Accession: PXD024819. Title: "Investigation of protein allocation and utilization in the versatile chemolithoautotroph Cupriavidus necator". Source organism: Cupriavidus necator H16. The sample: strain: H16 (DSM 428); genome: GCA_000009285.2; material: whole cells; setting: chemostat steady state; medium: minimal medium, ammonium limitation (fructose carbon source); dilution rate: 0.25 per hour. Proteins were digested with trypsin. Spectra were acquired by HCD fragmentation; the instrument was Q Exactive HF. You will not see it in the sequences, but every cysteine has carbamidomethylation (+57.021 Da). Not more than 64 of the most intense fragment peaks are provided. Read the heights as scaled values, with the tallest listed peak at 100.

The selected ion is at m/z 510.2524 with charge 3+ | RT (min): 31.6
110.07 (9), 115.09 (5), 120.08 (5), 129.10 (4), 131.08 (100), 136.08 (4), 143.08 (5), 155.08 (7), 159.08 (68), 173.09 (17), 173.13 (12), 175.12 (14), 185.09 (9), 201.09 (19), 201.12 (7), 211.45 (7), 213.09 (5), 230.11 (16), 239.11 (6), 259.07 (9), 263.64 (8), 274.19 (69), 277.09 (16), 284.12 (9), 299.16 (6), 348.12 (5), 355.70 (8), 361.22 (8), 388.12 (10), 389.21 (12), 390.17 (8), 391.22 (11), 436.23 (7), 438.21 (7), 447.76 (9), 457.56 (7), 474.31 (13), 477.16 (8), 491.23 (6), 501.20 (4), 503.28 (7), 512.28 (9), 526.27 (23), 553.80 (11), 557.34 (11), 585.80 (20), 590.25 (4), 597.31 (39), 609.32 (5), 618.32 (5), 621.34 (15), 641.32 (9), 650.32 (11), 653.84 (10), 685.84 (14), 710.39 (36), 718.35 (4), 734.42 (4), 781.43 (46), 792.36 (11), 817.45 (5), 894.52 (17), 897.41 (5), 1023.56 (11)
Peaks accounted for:
mz,ion
175.12,y1 +R
274.19,y2 +V
389.21,y3 +D
526.27,y4 +H
263.64,y4^2
597.31,y5 +A
299.16,y5^2
710.39,y6 +L
355.70,y6^2
781.43,y7 +A
391.22,y7^2
894.52,y8 +L
447.76,y8^2
1023.56,y9 +E
512.28,y9^2
585.80,y10^2 +M[Oxidation]
650.32,y11^2 +E
685.84,y12^2 +A
457.56,y12^3
159.08,b2 +SA
230.11,b3 +A
503.28,y9-18^2
553.80,y10-64^2
618.32,y11-64^2
641.32,y11-18^2
653.84,y12-64^2
131.08,a2
115.09,int AA-28
143.08,int AA
173.09,int AE-28
201.09,int AE
259.07,int EM[Oxidation]-18
277.09,int EM[Oxidation]
348.12,int AEM[Oxidation]
390.17,int M[Oxidation]EL
477.16,int AEM[Oxidation]E
110.07,immonium H
Best hit: SAAEM[Oxidation]ELALAHDVR (99%)
Modified residues: oxidation on M5; Error: +0.1 ppm; Matched intensity: 78%; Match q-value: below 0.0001; Measured neutral mass: 1527.735 Da
Probable second peptide in the scan: THGAAAPGEIM[Oxidation]LSVR [z=3] - b2 239.11, y3 361.22, b5 438.21, y4 474.31, y5 621.34, y6 734.42, b9 792.36